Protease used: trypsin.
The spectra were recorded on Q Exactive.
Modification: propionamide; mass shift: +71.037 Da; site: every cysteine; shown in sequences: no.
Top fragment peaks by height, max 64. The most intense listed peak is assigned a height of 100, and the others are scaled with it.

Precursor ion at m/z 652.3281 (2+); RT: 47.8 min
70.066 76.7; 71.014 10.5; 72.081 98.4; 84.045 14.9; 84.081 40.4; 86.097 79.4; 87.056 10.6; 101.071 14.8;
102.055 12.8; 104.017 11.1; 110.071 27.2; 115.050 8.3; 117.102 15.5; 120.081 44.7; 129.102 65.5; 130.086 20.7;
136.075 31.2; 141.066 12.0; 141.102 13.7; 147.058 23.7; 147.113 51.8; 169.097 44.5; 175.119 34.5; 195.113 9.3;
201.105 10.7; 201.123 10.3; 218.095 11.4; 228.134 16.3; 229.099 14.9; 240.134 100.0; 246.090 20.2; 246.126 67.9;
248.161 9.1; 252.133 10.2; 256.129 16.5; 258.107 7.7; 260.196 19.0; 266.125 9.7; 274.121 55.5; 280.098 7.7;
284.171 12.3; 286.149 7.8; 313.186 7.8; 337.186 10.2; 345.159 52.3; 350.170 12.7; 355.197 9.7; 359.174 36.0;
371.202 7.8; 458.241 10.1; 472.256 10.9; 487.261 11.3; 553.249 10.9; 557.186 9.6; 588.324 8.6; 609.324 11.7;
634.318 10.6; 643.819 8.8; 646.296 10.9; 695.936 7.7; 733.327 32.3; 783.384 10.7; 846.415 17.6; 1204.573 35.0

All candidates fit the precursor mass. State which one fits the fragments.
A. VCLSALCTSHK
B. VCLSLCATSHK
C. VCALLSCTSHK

VCALLSCTSHK, candidate C.

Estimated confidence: high
Assigned peaks: 72.081 immonium V | 84.081 immonium K-NH3 | 86.097 immonium L/I | 110.071 immonium H | 129.102 y1-H2O | 130.086 y1-NH3 | 147.113 y1 | 246.126 a2 | 274.121 b2 | 284.171 y2 | 345.159 b3 | 359.174 int(CAL) | 371.202 y3 | 458.241 b4 | 472.256 int(CALL) | 643.819 parent-NH3^2 | 646.296 y5 | 733.327 y6 | 846.415 y7 | 1204.573 y10